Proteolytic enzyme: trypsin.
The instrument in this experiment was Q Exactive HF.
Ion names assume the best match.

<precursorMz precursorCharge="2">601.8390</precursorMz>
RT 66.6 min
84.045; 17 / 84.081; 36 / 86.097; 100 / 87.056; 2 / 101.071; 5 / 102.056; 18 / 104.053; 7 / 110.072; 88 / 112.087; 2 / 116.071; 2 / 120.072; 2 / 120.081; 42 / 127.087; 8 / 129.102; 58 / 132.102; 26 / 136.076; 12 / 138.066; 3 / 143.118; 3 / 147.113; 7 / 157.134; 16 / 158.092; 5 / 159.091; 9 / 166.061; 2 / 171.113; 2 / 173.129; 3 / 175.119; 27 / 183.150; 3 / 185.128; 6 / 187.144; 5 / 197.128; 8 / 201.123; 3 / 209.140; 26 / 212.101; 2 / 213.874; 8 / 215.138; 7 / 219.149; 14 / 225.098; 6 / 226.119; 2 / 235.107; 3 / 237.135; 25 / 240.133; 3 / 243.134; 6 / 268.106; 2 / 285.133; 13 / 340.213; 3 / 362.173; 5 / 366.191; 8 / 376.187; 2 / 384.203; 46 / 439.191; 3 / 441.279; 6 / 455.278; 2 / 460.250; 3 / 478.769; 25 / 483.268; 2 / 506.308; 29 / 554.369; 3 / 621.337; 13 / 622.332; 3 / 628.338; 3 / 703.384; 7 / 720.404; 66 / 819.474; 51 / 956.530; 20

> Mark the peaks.
86.10 (immonium L/I), 110.07 (immonium H), 112.09 (immonium R-NH3), 120.08 (immonium F), 157.13 (internal LA-CO), 158.09 (y1-NH3), 175.12 (y1), 185.13 (internal LA), 209.14 (internal HV-CO), 219.15 (a2), 237.14 (internal HV), 285.13 (internal FH), 362.17 (internal VDF), 366.19 (b3-H2O), 376.19 (internal DFL), 384.20 (b3), 455.28 (a4), 478.77 (y8^2), 483.27 (b4), 506.31 (y4), 621.34 (y5), 703.38 (y6-NH3), 720.40 (y6), 819.47 (y7), 956.53 (y8)

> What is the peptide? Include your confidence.
VFHVVDFLAR (almost certain, 99%)

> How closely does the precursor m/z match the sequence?
The calculated m/z is 601.8377, so the error is +2.2 ppm.